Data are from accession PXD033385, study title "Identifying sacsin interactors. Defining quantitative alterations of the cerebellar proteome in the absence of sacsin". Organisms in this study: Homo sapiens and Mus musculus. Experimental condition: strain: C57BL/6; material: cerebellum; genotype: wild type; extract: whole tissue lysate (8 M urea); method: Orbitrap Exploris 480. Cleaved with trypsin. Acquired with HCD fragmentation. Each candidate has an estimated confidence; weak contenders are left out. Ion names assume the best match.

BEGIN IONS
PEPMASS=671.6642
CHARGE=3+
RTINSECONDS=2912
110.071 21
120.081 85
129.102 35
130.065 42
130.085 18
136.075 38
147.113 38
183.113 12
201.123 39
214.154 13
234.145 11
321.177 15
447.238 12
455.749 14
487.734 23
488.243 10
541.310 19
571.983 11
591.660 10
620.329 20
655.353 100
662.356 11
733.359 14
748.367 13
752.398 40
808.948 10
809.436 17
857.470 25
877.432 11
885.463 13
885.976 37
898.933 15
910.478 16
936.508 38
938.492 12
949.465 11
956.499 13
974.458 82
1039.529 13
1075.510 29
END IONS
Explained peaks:
120.081  b2-17^2
129.102  y1-18
130.085  y1-17
147.113  y1
487.734  y8^2
541.310  b5
655.353  b6
748.367  y6
752.398  b7
938.492  b8
974.458  y8
1039.529  b9
1075.510  y9
Proposed sequence: RVIGDNPWTPEQLEQCK [strong, 90%]
Modifications: none
Mass error: -3.9 ppm
Share of listed intensity explained: 50%
Backbone bonds with an ion: 7 of 16
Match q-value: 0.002
Precursor neutral mass: 2011.971 Da
Order not shown by the fragments: R1-D5, P10-E11, Q12-C16